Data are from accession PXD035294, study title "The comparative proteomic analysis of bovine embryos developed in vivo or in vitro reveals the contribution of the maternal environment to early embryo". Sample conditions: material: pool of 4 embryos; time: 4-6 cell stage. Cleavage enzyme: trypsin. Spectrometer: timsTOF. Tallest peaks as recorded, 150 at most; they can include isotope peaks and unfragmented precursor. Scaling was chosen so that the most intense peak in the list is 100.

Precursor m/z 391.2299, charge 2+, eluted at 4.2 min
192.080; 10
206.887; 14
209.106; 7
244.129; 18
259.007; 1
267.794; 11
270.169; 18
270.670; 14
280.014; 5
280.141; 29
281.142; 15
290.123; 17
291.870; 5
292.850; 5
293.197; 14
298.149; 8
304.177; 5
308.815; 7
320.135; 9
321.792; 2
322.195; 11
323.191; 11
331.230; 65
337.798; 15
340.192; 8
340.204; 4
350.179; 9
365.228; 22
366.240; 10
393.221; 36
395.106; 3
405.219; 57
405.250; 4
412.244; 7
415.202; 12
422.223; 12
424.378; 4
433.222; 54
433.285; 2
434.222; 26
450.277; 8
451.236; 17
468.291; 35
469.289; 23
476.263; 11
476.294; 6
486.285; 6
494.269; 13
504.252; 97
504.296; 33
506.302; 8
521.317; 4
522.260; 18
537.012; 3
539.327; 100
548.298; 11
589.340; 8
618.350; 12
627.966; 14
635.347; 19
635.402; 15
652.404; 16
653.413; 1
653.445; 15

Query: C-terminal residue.
Lysine, written K.

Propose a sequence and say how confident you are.
ELAHALK
Match confidence: firm, 99%
Other candidates: nothing close

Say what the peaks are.
ion	m/z
y5++	270.17
int(AHA)	280.14
y3	331.23
int(LAHA)	393.22
b4-H2O	433.22
b4-H2O 13C	434.22
y4-H2O	450.28
b4	451.24
y4	468.29
a5	494.27
b5-H2O	504.25
b5	522.26
y5	539.33
b6	635.35
y6	652.40
y6 13C	653.41

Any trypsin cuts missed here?
It has none.

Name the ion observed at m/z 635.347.
The ion observed at m/z 635.347 is b6. It represents the first 6 residues (ELAHAL), charge 1+.